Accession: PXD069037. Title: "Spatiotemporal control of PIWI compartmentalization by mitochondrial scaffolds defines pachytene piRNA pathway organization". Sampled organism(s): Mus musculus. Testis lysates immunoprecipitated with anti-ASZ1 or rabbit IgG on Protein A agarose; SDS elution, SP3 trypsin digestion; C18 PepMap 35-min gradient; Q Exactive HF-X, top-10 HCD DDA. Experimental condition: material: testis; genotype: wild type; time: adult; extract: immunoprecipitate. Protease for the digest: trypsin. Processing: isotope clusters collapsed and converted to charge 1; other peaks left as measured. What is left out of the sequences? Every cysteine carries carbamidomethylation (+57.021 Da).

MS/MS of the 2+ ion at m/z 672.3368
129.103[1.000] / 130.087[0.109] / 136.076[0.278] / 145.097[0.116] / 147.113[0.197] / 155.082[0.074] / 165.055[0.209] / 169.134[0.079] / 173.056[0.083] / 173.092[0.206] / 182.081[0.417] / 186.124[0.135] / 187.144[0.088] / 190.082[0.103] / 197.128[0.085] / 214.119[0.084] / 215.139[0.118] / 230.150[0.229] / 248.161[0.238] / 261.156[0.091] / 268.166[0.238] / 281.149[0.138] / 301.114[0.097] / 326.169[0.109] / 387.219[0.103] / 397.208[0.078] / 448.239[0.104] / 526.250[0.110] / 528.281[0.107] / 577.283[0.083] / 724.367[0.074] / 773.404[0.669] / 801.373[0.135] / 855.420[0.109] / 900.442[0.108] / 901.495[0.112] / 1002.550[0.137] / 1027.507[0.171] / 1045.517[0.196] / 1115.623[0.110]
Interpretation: ATLTADKSSSTVY
Probability: 85%
Alternatives: something unlisted - 15%
PTMs: none
Chemical formula: C57H94N14O23
Calculated monoisotopic mass: 1342.6616 Da
Matched intensity: 27%
Measured neutral mass: 1342.659 Da
Residues whose order the peaks leave open: A1-T2, L3-T4, A5-T11
Fragment matches: y1 at 182.081, y2 at 281.149, b2 at 173.092, b4 at 387.219, y11-18^2 at 577.283, b2-18 at 155.082, b3-18 at 268.166, b11-18 at 1045.517, a2 at 145.097, Y immonium at 136.076